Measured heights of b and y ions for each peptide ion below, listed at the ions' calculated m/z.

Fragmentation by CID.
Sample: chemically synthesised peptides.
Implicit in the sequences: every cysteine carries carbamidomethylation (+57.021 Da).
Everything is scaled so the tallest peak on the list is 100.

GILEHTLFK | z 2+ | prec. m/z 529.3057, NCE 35
171.113 | 6 (b2)
284.197 | 7 (b3)
294.181 | 10 (y2)
323.190 | 6 (y5²⁺)
387.711 | 3 (y6²⁺)
407.265 | 5 (y3)
413.239 | 3 (b4)
444.253 | 100 (y7²⁺)
500.795 | 6 (y8²⁺)
508.313 | 14 (y4)
550.298 | 6 (b5)
645.372 | 35 (y5)
651.346 | 4 (b6)
764.430 | 8 (b7)
774.414 | 38 (y6)
887.499 | 37 (y7)
911.499 | 12 (b8)

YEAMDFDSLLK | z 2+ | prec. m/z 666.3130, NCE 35
260.197 | 2 (y2)
288.174 | 13 (y5²⁺)
293.113 | 41 (b2)
364.150 | 24 (b3)
373.281 | 2 (y3)
419.221 | 4 (y7²⁺)
460.313 | 7 (y4)
495.191 | 6 (b4)
520.260 | 3 (y9²⁺)
575.340 | 9 (y5)
584.781 | 3 (y10²⁺)
610.218 | 17 (b5)
722.408 | 16 (y6)
757.286 | 3 (b6)
837.435 | 36 (y7)
872.313 | 4 (b7)
959.345 | 2 (b8)
968.476 | 31 (y8)
1039.513 | 100 (y9)
1072.429 | 2 (b9)
1168.555 | 4 (y10)
1185.513 | 4 (b10)

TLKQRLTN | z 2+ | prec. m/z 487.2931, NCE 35
215.139 | 19 (b2)
234.108 | 6 (y2)
314.200 | 6 (b5²⁺)
343.234 | 2 (b3)
347.193 | 2 (y3)
370.742 | 8 (b6²⁺)
380.227 | 100 (y6²⁺)
421.266 | 19 (b7²⁺)
436.769 | 15 (y7²⁺)
471.293 | 9 (b4)
503.294 | 12 (y4)
627.394 | 23 (b5)
631.352 | 47 (y5)
740.478 | 8 (b6)
759.447 | 35 (y6)
841.525 | 3 (b7)

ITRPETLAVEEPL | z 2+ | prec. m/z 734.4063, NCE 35
229.155 | 34 (y2)
358.197 | 7 (y3)
371.240 | 4 (b3)
441.756 | 2 (b8²⁺)
468.293 | 1 (b4)
487.240 | 9 (y4)
491.290 | 3 (b9²⁺)
555.811 | 7 (b10²⁺)
586.308 | 19 (y5)
597.336 | 6 (b5)
620.333 | 33 (b11²⁺)
627.340 | 4 (y11²⁺)
657.345 | 7 (y6)
668.859 | 64 (b12²⁺)
677.864 | 12 (y12²⁺)
698.383 | 16 (b6)
770.429 | 3 (y7)
811.467 | 9 (b7)
871.477 | 1 (y8)
882.504 | 18 (b8)
981.573 | 33 (b9)
1000.520 | 2 (y9)
1097.573 | 4 (y10)
1110.615 | 19 (b10)
1239.658 | 100 (b11)

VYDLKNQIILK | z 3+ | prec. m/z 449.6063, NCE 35
260.197 | 1 (y2)
263.139 | 8 (b2)
373.281 | 3 (y3)
378.166 | 4 (b3)
428.784 | 4 (y7²⁺)
431.227 | 4 (b7²⁺)
485.326 | 14 (y8²⁺)
486.365 | 2 (y4)
487.769 | 1 (b8²⁺)
542.840 | 100 (y9²⁺)
624.372 | 22 (y10²⁺)
728.466 | 1 (y6)

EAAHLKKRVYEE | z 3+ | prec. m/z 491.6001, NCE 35
148.060 | 5 (y1)
201.087 | 3 (b2)
272.124 | 1 (b3)
277.103 | 1 (y2)
389.732 | 2 (b7²⁺)
409.183 | 6 (b4)
412.219 | 4 (y6²⁺)
440.166 | 3 (y3)
467.783 | 5 (b8²⁺)
476.267 | 14 (y7²⁺)
517.317 | 3 (b9²⁺)
522.267 | 3 (b5)
532.809 | 14 (y8²⁺)
539.235 | 1 (y4)
598.849 | 33 (b10²⁺)
601.338 | 23 (y9²⁺)
636.857 | 42 (y10²⁺)
650.362 | 8 (b6)
663.370 | 100 (b11²⁺)
672.375 | 86 (y11²⁺)
695.336 | 2 (y5)
823.431 | 3 (y6)
951.526 | 1 (y7)